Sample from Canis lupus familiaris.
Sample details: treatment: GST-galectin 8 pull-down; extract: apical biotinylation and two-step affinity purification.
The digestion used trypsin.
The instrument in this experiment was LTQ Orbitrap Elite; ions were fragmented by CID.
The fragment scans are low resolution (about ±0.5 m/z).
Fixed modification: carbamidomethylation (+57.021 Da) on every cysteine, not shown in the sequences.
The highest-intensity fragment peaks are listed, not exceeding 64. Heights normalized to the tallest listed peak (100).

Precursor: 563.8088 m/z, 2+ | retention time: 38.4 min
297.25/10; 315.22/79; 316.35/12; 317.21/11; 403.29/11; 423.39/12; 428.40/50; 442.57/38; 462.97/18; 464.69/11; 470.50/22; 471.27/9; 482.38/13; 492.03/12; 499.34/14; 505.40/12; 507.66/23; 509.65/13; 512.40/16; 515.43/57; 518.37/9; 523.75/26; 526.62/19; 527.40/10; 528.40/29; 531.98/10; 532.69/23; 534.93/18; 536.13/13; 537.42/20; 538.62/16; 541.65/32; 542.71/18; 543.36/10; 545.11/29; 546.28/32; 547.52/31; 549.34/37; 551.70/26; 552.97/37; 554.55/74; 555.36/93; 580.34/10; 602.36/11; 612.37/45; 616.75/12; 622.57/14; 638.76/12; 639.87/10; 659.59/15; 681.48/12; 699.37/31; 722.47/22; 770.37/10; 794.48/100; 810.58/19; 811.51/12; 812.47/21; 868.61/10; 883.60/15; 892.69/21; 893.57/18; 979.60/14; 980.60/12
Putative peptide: [+42.0106]-AEQQISLPAK
Certainty: very high
Molecular formula: C49H83N13O17 | Matched intensity: 32% | Backbone bonds with an ion: 4 of 9 | Protein match: Solute carrier family 25 member 22 (SLC25A22, A0A8P0PP22) | Observed mass: 1125.603 Da | Stretches of unproven order: A1-Q4, P8-K10
Interpreted peaks: 315.22 -> y3; 428.40 -> y4; 515.43 -> y5; 499.34 -> b4; 612.37 -> b5; 699.37 -> b6; 812.47 -> b7; 297.25 -> y3-H2O; 794.48 -> b7-H2O; 554.55 -> p-H2O^2